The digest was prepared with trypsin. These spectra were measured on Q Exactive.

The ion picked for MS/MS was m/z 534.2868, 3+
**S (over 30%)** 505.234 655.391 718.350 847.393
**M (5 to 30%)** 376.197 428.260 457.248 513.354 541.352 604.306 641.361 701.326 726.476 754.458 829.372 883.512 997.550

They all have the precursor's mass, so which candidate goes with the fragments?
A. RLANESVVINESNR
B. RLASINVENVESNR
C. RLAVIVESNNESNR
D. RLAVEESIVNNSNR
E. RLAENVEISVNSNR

Candidate B: RLASINVENVESNR. Ion matches (b and y): 2 for A, 11 for B, 2 for C, 2 for D and 1 for E.

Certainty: 99%
Labelled peaks: 376.197 = y_3 | 428.260 = b_4 | 505.234 = y_4 | 513.354 = a_5 | 541.352 = b_5 | 604.306 = y_5 | 655.391 = b_6 | 701.326 = y_6-NH3 | 718.350 = y_6 | 754.458 = b_7 | 829.372 = y_7-H2O | 847.393 = y_7 | 883.512 = b_8 | 997.550 = b_9